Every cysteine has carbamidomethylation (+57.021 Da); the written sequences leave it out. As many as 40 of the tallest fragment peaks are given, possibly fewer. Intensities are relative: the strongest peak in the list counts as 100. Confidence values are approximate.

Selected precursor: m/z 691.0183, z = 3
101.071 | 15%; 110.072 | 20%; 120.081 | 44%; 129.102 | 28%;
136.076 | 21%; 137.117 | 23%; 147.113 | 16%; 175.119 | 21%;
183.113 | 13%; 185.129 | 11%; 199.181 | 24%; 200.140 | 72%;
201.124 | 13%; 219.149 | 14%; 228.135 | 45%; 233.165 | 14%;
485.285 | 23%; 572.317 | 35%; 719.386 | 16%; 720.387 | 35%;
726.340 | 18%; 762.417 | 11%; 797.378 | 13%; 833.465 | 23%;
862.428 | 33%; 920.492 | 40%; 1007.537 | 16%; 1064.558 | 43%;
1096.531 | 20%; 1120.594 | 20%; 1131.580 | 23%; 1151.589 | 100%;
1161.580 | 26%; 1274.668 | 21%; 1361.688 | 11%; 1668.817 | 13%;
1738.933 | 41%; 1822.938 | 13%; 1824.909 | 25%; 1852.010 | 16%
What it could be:
* FVGVHGQHIADLAFDTTSR, probability 90%
PTMs: none; Chemical formula: C92H139N27O28; Share of listed intensity explained: 28%; Bonds covered: 8 of 18; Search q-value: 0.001; Protein match: Transducin beta like 2 (TBL2, A0A8V1AMI7); Species: Gallus gallus; Observed mass: 2070.033 Da; Stretches of unproven order: F1-V2, G3-V4, H5-H8, A10-D11, F14-S18
Assigned peaks: 120.081 -> imm. F | 862.428 -> b8 | 1161.580 -> b11 | 1824.909 -> y17 | 175.119 -> y1 | 1274.668 -> b12 | 1096.531 -> y10 | 110.072 -> imm. H | 726.340 -> y6 | 101.071 -> imm. Q | 219.149 -> a2 | 797.378 -> y7 | 1668.817 -> y15

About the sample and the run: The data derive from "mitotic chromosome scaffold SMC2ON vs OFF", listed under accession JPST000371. Organism: Gallus gallus. The study compares the protein composition of mitotic chromosome scaffolds from chicken cells with the condensin subunit SMC2 switched on or off. It uses SILAC labelling so that both conditions are mixed and quantified within the same runs. Cleaved with trypsin. Tandem mass spectra were obtained on LTQ Orbitrap Velos.